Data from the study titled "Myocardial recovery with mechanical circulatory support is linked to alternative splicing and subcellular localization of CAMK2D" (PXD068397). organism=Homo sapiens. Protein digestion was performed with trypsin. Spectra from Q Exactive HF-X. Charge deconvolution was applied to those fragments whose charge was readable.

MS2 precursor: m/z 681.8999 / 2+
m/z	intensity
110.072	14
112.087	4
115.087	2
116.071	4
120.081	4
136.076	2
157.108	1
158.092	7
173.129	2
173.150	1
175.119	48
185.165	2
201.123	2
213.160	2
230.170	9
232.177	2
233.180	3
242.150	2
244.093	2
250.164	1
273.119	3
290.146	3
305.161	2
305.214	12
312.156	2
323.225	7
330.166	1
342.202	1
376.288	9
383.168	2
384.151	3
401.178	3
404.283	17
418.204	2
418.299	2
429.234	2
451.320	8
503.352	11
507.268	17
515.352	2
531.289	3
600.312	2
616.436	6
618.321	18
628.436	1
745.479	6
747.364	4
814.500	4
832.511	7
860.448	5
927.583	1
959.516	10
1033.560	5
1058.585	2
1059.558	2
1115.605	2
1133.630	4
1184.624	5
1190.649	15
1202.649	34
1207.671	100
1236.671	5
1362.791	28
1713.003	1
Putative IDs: {"[TMTpro]-VVIESLQDR": "high"}
Modified residues: a TMTpro tag on the N-terminus; Mass error: +1.0 ppm; Matched intensity: 45%; Neutral mass: 1361.785 Da; Order taken from the database: none
Ion assignments: 112.087 = immonium R-NH3; 157.108 = y1-H2O; 158.092 = y1-NH3; 175.119 = y1; 273.119 = y2-NH3; 290.146 = y2; 305.214 = cleaved tag; 312.156 = int(IES-H2O); 330.166 = int(IES); 342.202 = int(VIE); 376.288 = a1; 401.178 = y3-NH3; 404.283 = b1; 418.204 = y3; 429.234 = int(VIES); 503.352 = b2; 531.289 = y4; 600.312 = y5-H2O; 616.436 = b3; 618.321 = y5; 745.479 = b4; 747.364 = y6; 814.500 = b5-H2O; 832.511 = b5; 860.448 = y7; 927.583 = b6-H2O; 959.516 = y8; 1362.791 = parent